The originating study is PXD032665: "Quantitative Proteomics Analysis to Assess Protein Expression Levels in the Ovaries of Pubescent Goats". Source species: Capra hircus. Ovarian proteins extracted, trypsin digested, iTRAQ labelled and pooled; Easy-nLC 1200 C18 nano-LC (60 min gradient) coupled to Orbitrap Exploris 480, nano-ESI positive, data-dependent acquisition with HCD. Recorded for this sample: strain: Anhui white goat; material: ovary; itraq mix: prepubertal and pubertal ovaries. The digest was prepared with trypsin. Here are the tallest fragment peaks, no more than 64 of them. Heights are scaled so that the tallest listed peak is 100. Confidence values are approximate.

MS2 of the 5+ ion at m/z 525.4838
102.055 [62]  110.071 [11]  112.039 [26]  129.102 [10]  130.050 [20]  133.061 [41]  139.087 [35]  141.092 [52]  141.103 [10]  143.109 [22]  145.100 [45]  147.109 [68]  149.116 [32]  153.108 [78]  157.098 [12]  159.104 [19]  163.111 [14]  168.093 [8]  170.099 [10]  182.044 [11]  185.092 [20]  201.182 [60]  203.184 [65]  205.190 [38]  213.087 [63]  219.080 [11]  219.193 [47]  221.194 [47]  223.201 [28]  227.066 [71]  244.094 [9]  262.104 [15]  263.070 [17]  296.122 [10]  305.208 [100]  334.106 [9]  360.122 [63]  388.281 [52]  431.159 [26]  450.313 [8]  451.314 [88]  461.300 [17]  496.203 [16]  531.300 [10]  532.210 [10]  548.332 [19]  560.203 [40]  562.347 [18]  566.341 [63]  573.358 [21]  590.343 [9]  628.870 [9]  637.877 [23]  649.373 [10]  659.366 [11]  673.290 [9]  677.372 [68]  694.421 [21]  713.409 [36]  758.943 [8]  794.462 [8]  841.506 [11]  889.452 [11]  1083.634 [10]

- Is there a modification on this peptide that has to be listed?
  Yes (acetylation on the N-terminus, an iTRAQ 8-plex tag on K3, oxidation on M6, an iTRAQ 8-plex tag on K11 and an iTRAQ 8-plex tag on K14).

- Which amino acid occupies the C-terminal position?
  K = lysine.

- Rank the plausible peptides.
  (ac)-SDK(itraq8)PDM(ox)AEIEK(itraq8)FDK(itraq8)
Est. probability: 99%

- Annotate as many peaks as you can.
  y1 at 451.31, y2 at 566.34, y3 at 713.41, y4++ at 573.36, y5++ at 637.88, y6++ at 694.42, y7++ at 758.94, y8++ at 794.46, b1 at 130.05, b3 at 677.37, b5 at 889.45, y2-H2O at 548.33, y5-H2O++ at 628.87, b2-H2O at 227.07, b3-H2O at 659.37, a1 at 102.06, a3 at 649.37, int(DM(ox)A) at 334.11, int(PDM(ox)) at 360.12, int(PDM(ox)A) at 431.16, int(PDM(ox)AE) at 560.20

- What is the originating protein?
  Thymosin beta (TMSB4X, E7EC28), residues 2 to 15.

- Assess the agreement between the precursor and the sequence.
  The m/z calculates to 525.4869, so the error is -5.8 ppm.

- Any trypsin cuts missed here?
  After K11; 1 in total.